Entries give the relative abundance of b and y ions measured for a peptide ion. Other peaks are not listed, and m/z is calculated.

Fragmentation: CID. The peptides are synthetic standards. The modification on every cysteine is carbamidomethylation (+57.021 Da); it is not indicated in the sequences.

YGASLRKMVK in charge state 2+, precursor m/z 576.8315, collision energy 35
221.092;16 "b2"
246.181;14 "y2"
292.129;9 "b3"
377.222;20 "y3"
379.161;4 "b4"
387.755;10 "y6^2"
388.724;1 "b7^2"
431.271;39 "y7^2"
454.245;25 "b8^2"
466.789;17 "y8^2"
492.245;9 "b5"
495.300;55 "y9^2"
503.779;84 "b9^2"
505.317;20 "y4"
648.346;16 "b6"
661.418;13 "y5"
774.502;7 "y6"
776.441;35 "b7"
861.534;19 "y7"
907.482;39 "b8"
932.571;7 "y8"
989.592;14 "y9"
1006.550;100 "b9"

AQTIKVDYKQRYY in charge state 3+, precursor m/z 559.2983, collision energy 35
200.103;3 "b2"
301.151;2 "b3"
315.156;1 "y4^2"
379.203;6 "y5^2"
414.235;1 "b4"
460.735;100 "y6^2"
501.246;5 "y3"
518.248;2 "y7^2"
524.295;5 "b9^2"
542.330;11 "b5"
567.783;2 "y8^2"
588.325;1 "b10^2"
629.304;17 "y4"
631.830;10 "y9^2"
641.398;1 "b6"
666.375;5 "b11^2"
688.372;15 "y10^2"
738.896;89 "y11^2"
747.907;1 "b12^2"
756.425;51 "b7"
757.399;25 "y5"
802.925;1 "y12^2"
919.488;1 "b8"
920.462;2 "y6"

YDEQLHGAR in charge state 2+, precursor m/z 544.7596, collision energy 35
175.119;8 "y1"
220.622;3 "y4^2"
246.156;5 "y2"
277.164;1 "y5^2"
279.098;17 "b2"
303.178;60 "y3"
341.193;3 "y6^2"
405.714;52 "y7^2"
408.140;10 "b3"
422.185;1 "b7^2"
440.236;90 "y4"
457.704;4 "b8^2"
463.228;29 "y8^2"
536.199;100 "b4"
553.320;39 "y5"
649.283;16 "b5"
681.379;26 "y6"
786.342;40 "b6"
810.422;23 "y7"
843.363;6 "b7"
914.400;12 "b8"
925.449;6 "y8"

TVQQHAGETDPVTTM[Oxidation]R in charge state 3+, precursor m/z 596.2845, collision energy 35
201.123;6 "b2"
322.154;1 "y2"
329.182;4 "b3"
360.689;59 "y6^2"
361.683;19 "b7^2"
418.203;9 "y7^2"
423.202;6 "y3"
426.204;5 "b8^2"
468.726;5 "y8^2"
476.728;6 "b9^2"
524.250;36 "y4"
534.241;100 "b10^2"
561.758;2 "y10^2"
582.768;7 "b11^2"
623.318;18 "y5"
632.302;15 "b12^2"
665.337;3 "b6"
665.806;4 "y12^2"
682.826;6 "b13^2"
720.371;69 "y6"
722.358;6 "b7"
729.836;3 "y13^2"
793.865;51 "y14^2"
806.867;2 "b15^2"
835.398;9 "y7"
851.401;7 "b8"
936.445;2 "y8"
952.448;4 "b9"
1067.475;33 "b10"

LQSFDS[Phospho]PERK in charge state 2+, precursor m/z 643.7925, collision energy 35
242.150;40 "b2"
303.214;34 "y2"
329.182;14 "b3"
348.657;5 "y5^2"
432.257;5 "y3"
476.250;5 "b4"
479.705;12 "y7^2"
523.221;92 "y8^2"
529.309;100 "y4"
570.740;9 "b9^2"
587.250;7 "y9^2"
591.277;48 "b5"
696.308;56 "y5"
758.276;6 "b6"
811.335;18 "y6"
855.328;1 "b7"
958.403;10 "y7"
984.371;13 "b8"
1045.435;46 "y8"
1140.472;29 "b9"

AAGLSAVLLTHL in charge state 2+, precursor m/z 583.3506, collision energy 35
200.103;6 "b3"
269.161;12 "y2"
313.187;12 "b4"
370.208;20 "y3"
400.219;6 "b5"
471.256;12 "b6"
483.293;35 "y4"
483.803;16 "y9^2"
512.313;8 "y10^2"
517.803;100 "b11^2"
570.325;18 "b7"
596.377;27 "y5"
683.409;24 "b8"
695.445;20 "y6"
766.482;18 "y7"
796.493;18 "b9"
853.514;45 "y8"
897.540;14 "b10"
966.598;2 "y9"
1023.620;10 "y10"
1034.599;8 "b11"